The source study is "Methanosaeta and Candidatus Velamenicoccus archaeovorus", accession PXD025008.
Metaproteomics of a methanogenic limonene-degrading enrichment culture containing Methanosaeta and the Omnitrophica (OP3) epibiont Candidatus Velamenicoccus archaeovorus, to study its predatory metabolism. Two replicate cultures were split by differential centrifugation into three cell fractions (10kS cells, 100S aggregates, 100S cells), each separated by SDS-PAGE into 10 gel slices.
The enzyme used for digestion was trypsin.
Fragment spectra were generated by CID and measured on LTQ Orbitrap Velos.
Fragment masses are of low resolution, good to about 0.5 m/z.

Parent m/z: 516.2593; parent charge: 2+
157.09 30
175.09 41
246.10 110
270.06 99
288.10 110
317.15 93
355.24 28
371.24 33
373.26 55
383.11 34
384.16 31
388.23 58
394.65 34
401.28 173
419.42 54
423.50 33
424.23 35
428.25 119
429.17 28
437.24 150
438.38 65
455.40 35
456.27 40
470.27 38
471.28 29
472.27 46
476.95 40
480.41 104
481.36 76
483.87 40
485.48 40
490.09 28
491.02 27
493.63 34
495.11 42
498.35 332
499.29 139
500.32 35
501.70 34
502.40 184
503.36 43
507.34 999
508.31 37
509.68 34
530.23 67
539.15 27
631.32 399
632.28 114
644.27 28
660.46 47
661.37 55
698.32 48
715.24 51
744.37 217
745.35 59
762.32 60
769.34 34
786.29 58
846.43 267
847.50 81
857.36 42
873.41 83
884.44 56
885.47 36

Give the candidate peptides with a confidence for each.
* ASEIENAAAR (confidence 99%)

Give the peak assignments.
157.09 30 y1-H2O
175.09 41 y1
246.10 110 y2
270.06 99 b3-H2O
288.10 110 b3
317.15 93 y3
355.24 28 ?
371.24 33 y4-NH3
373.26 55 ?
383.11 34 b4-H2O
384.16 31 ?
388.23 58 y4
394.65 34 ?
401.28 173 b4
419.42 54 ?
423.50 33 ?
424.23 35 ?
428.25 119 y8-H2O 2+
429.17 28 ?
437.24 150 y8 2+
438.38 65 ?
455.40 35 ?
456.27 40 ?
470.27 38 ?
471.28 29 ?
472.27 46 ?
476.95 40 ?
480.41 104 ?
481.36 76 ?
483.87 40 ?
485.48 40 ?
490.09 28 ?
491.02 27 ?
493.63 34 ?
495.11 42 ?
498.35 332 ?
499.29 139 ?
500.32 35 ?
501.70 34 ?
502.40 184 y5
503.36 43 y5 13C
507.34 999 precursor-H2O 2+
508.31 37 ?
509.68 34 ?
530.23 67 b5
539.15 27 ?
631.32 399 y6
632.28 114 y6 13C
644.27 28 b6
660.46 47 ?
661.37 55 ?
698.32 48 b7-NH3
715.24 51 b7
744.37 217 y7
745.35 59 y7 13C
762.32 60 ?
769.34 34 b8-NH3
786.29 58 b8
846.43 267 ?
847.50 81 ?
857.36 42 b9
873.41 83 y8
884.44 56 ?
885.47 36 ?

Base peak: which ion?
Peak m/z 507.34 -> precursor-H2O 2+: the whole peptide after loss of water.

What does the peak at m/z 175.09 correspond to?
Ion: y1. m/z: 175.09. Corresponds to the last residue (R), charge 1+.